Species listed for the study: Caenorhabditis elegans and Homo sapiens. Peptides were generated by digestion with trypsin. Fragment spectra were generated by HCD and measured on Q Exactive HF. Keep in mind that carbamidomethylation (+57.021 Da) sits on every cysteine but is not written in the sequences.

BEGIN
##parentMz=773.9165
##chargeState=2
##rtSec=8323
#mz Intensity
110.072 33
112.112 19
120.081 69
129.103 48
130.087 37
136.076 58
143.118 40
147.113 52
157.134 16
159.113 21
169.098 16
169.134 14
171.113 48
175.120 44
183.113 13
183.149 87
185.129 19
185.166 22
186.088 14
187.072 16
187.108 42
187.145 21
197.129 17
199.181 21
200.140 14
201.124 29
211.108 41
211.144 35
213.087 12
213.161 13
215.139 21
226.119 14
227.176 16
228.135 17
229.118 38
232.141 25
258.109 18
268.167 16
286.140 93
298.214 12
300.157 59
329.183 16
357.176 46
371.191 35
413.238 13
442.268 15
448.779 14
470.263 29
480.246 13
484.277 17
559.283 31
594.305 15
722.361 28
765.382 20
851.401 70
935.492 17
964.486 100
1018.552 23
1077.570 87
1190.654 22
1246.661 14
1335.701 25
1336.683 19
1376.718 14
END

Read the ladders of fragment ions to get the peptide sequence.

The 2+ precursor at m/z 773.9165 corresponds to a neutral mass of 1545.818 Da.

y-ion ladder, read starting at the C-terminus, from H2O plus a proton (19.018):
y1 175.120: +156.102 = R
y2 232.141: +57.021 = G
y? 594.305: +362.164 = a gap (residues unknown)
y? 722.361: +128.056 = Q
y? 851.401: +129.040 = E
y? 964.486: +113.085 = L/I
y? 1077.570: +113.084 = L/I
y? 1190.654: +113.084 = L/I
y? 1376.718: +186.064 = a gap, perhaps W, or A + D, or E + G
Gap between the last y ion and the whole peptide (MH+): 170.11 = a gap, perhaps A + V, or G + L/I

b ladder from the N-terminus, baseline proton = 1.007:
b2 171.113: +170.106 = a gap, perhaps A + V, or G + L/I
b3 286.140: +115.027 = D
b4 357.176: +71.036 = A
b5 470.263: +113.087 = L/I

Together the steps give [170.106 Da]DALLLEQ[362.164 Da]GR, with each open stretch written as its mass. L = Leu or Ile.

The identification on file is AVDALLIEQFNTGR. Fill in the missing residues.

Gap 170.106 -> AV (170.106)
Gap 362.164 -> FNT (362.159)
The peptide's calculated mass is 1545.815 Da.

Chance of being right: 0.99
Ions assigned: 120.081 imm F | 143.118 a2+ | 171.113 b2+ | 175.120 y1+ | 232.141 y2+ | 286.140 b3+ | 298.214 internal-ALL | 300.157 internal-DAL | 329.183 a4+ | 357.176 b4+ | 371.191 internal-IEQ | 413.238 internal-DALL | 442.268 a5+ | 470.263 b5+ | 484.277 internal-LIEQ | 594.305 y5+ | 722.361 y6+ | 851.401 y7+ | 964.486 y8+ | 1077.570 y9+ | 1190.654 y10+ | 1376.718 y12+